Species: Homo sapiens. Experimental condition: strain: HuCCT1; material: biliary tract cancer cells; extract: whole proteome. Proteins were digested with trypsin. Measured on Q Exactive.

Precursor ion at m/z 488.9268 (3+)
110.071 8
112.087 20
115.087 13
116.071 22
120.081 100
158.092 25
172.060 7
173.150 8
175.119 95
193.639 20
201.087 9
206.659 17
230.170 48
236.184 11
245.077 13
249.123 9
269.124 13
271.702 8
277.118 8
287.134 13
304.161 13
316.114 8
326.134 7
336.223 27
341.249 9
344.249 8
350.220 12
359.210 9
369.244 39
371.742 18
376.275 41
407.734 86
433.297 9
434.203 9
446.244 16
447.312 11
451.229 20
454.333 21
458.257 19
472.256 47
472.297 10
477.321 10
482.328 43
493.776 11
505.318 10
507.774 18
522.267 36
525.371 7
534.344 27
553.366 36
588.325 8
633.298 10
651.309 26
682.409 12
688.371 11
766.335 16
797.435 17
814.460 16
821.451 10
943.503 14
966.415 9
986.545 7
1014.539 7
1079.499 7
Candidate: [+229.1629]-RLAEDEAFQ[+0.9840]R [0.99]
Modified residues: a TMT 6/10/11-plex tag on the N-terminus and deamidation on Q9
Precursor mass error: +1.0 ppm
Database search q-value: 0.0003
Organism: Homo sapiens
Marked peaks: 175.119 (y1), 304.161 (y2), 451.229 (y3), 522.267 (y4), 651.309 (y5), 766.335 (y6), 966.415 (y8), 1079.499 (y9), 193.639 (b1++), 350.220 (b4++), 814.460 (b5), 407.734 (b5++), 943.503 (b6), 472.256 (b6++), 1014.539 (b7), 507.774 (b7++), 158.092 (y1-NH3), 287.134 (y2-NH3), 434.203 (y3-NH3), 633.298 (y5-H2O), 482.328 (b2-NH3), 553.366 (b3-NH3), 682.409 (b4-NH3), 797.435 (b5-NH3), 986.545 (a7), 201.087 (internal AE), 245.077 (internal ED), 249.123 (internal FQ[+0.9840]-CO), 277.118 (internal FQ[+0.9840]), 316.114 (internal AED), 112.087 (immonium R-NH3), 120.081 (immonium F), 230.170 (tag ion)